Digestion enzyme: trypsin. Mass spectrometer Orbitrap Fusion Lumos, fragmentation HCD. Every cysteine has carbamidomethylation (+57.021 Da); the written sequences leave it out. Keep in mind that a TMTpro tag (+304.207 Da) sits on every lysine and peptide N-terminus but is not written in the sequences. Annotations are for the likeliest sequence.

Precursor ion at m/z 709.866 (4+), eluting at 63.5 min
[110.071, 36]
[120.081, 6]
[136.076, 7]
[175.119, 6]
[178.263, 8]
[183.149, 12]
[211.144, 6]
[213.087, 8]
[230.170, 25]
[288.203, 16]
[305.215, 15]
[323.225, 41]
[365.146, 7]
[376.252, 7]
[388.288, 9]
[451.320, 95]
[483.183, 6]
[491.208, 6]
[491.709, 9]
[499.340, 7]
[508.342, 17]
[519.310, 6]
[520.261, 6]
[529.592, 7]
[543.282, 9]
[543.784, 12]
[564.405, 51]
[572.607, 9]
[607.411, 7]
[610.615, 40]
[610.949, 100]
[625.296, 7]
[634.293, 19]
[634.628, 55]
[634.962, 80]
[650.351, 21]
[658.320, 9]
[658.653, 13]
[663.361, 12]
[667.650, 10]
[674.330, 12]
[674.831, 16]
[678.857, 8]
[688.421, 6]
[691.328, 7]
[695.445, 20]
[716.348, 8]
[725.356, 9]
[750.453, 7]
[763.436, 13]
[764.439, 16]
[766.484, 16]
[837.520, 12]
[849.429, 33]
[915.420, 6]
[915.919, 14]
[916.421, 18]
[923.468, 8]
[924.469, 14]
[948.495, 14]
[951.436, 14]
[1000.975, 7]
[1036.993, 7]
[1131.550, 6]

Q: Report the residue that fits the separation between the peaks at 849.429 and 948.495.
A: Difference 99.066, in line with valine (V) (residue mass 99.068).

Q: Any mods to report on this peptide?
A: Negative.

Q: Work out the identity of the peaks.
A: y1 451.320, y2 564.405, y3 695.445, y4 766.484, y5 837.520, b1 376.252, b4 663.361, b6 849.429, b7 948.495, b8^2 543.282, b10^2 674.330, b14^2 915.420, b14^3 610.615, b15^3 634.293, internal DTHE 483.183, imm. H 110.071, imm. F 120.081, intact tag 305.215, b10^2 M+1 674.831

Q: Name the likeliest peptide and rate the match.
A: {"ATGEADVHFDTHEDAVAAMLK": "99%"}

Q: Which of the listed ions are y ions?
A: y1, y2, y3, y4 and y5.